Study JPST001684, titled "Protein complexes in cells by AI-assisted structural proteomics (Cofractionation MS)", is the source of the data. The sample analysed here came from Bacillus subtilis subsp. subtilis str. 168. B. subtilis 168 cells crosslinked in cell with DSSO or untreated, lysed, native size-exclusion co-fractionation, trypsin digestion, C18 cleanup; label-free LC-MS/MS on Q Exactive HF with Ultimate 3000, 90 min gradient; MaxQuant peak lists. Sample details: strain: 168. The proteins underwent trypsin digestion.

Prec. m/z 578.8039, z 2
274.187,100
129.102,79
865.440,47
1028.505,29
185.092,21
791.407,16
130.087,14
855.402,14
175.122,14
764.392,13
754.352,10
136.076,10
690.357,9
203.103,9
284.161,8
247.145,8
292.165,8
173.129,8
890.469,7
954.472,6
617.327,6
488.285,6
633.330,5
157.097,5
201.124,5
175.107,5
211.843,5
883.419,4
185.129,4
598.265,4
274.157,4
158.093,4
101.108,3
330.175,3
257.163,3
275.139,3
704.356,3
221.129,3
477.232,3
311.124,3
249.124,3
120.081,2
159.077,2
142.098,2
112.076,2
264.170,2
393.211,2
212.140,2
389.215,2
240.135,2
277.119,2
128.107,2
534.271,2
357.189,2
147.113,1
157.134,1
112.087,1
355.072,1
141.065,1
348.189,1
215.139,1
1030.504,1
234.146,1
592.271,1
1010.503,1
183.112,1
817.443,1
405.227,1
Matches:
1. KYTFEVDVR (prob. 99%)
Monoisotopic mass: 1155.5924 Da | Error: +0.7 ppm | Explained intensity: 47% | Precursor neutral mass: 1155.593 Da | Order taken from the database: V8-R9
Assignments: 274.187 is y2 | 865.440 is y7 | 1028.505 is y8 | 764.392 is y6 | 136.076 is imm(Y) | 292.165 is b2 | 617.327 is y5 | 488.285 is y4 | 883.419 is b7 | 274.157 is b2-H2O | 158.093 is y1-NH3 | 101.108 is a1 | 257.163 is y2-NH3 | 275.139 is b2-NH3 | 221.129 is internal TF-CO | 477.232 is internal TFEV | 249.124 is internal TF | 120.081 is imm(F) | 264.170 is a2 | 393.211 is b3 | 389.215 is y3 | 277.119 is internal FE | 112.087 is imm(R-NH3) | 1010.503 is y8-H2O